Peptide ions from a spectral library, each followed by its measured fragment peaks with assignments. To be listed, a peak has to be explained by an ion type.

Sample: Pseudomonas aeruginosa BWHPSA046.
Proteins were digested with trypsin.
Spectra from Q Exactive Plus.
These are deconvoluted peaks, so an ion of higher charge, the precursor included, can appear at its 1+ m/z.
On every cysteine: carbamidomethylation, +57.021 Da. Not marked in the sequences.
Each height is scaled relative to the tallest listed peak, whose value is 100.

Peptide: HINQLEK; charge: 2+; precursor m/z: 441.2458
84.045 17 Imm-E-H2O
84.081 31 Imm-K-NH3
86.097 39 Imm-L/I
87.056 3 Imm-N
102.055 8 Imm-E
110.071 95 Imm-H
129.102 25 y1-H2O
130.087 15 y1-NH3
147.113 25 y1
223.156 28 a2
243.108 6 int(NQ)
251.150 26 b2
258.146 11 y2-H2O
276.156 5 y2
347.185 5 b3-H2O
356.192 9 int(INQ)
432.736 4 precursor-NH3++
493.250 25 b4
606.335 7 b5
614.312 6 y5-NH3
631.341 21 y5
735.376 8 b6
744.421 18 y6
881.481 100 precursor
Match confidence: 99%

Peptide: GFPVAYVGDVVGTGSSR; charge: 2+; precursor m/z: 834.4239
120.081 6 Imm-F
136.076 4 Imm-Y
169.133 29 int(PV-CO)
175.119 6 y1
177.103 6 a2
197.129 25 int(PV)
205.097 3 b2
216.098 3 int(GTG)
235.108 5 int(AY)
268.166 27 int(PVA)
302.150 12 b3
401.220 3 b4
431.229 19 int(PVAY)
444.260 11 a5
472.252 10 b5
530.298 6 int(PVAYV)
564.273 18 y6
587.317 3 int(PVAYVG)
635.321 8 b6
663.343 17 y7
762.412 19 y8
877.436 9 y9
934.458 100 y10
1033.527 52 y11
1196.591 66 y12
1267.628 67 y13
1366.692 10 y14
1463.752 19 y15
Match confidence: 99%

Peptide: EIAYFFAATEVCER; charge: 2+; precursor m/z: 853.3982
120.081 11 Imm-F
136.076 32 Imm-Y
175.119 10 y1
207.113 7 int(AY-CO)
215.139 29 a2
225.123 4 b2-H2O
235.108 7 int(AY)
243.134 21 b2
283.144 5 int(YF-CO)
296.161 16 b3-H2O
311.141 9 int(YF)
314.171 32 b3
382.176 8 int(AYF)
447.166 3 y3-NH3
449.242 6 a4
459.224 10 b4-H2O
464.193 10 y3
477.234 6 b4
529.245 4 int(AYFF)
563.262 15 y4
606.292 8 b5-H2O
692.303 13 y5
793.349 34 y6
864.386 59 y7
917.416 5 y8-H2O
935.424 75 y8
1064.478 4 y9-H2O
1082.493 100 y9
1229.562 90 y10
1392.625 33 y11
1463.663 27 y12
Match confidence: 99%